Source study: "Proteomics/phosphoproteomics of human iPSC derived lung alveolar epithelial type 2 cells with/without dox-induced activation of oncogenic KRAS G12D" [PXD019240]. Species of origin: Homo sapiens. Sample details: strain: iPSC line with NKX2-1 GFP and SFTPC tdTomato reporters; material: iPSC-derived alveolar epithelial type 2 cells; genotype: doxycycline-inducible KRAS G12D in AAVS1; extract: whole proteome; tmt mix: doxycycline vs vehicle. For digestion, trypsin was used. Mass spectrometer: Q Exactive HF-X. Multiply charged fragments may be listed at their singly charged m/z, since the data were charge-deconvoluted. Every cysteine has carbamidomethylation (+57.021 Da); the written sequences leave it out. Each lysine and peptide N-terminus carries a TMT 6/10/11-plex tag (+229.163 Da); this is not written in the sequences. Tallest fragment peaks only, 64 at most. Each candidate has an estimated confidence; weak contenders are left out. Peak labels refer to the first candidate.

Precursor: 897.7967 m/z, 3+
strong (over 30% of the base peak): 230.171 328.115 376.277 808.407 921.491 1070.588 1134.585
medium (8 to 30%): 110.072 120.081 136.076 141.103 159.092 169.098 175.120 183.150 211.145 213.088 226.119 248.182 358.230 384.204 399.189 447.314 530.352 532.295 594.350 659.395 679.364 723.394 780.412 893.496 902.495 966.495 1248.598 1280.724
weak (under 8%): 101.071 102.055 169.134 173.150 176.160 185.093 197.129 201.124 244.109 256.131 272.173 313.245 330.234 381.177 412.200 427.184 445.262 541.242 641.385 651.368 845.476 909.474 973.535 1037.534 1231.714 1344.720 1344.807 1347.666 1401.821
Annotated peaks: Imm-Q at 101.071, Imm-E at 102.055, Imm-F at 120.081, int. PA-CO at 141.103, Imm-W at 159.092, int. PA at 169.098, int. VP-CO at 169.134, int. IP-CO at 183.150, int. PD-CO at 185.093, int. VP at 197.129, int. IP at 211.145, int. PD at 213.088, int. PAG at 226.119, cleaved tag at 230.171, int. GW at 244.109, int. PDD at 328.115, a1+ at 330.234, b1+ at 358.230, y1+ at 376.277, int. PAGW at 412.200, int. PDDV at 427.184, b2+ at 445.262, y2+ at 447.314, y3-CH4SO+ at 530.352, b3+ at 532.295, int. PAGWE at 541.242, y3+ at 594.350, a4+ at 651.368, y4-CH4SO+ at 659.395, b4+ at 679.364, y4+ at 723.394, a5+ at 780.412, b5+ at 808.407, y5-CH4SO+ at 845.476, a6+ at 893.496, y6-CH4SO+ at 902.495, y5+ at 909.474, b6+ at 921.491, y6+ at 966.495, y7-CH4SO+ at 973.535, y7+ at 1037.534, y8-CH4SO+ at 1070.588, y8+ at 1134.585, b9+ at 1248.598, y10-CH4SO+ at 1280.724, y10+ at 1344.720, b10+ at 1347.666
Putative IDs: {"QSSFEIPDDVPLPAGWEM(+15.99)AK": "secure, 99%"}
Modified residues: oxidation on M18 | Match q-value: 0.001 | Protein match: Transcriptional coactivator YAP1 (YAP1, P46937) | Protein's organism: Homo sapiens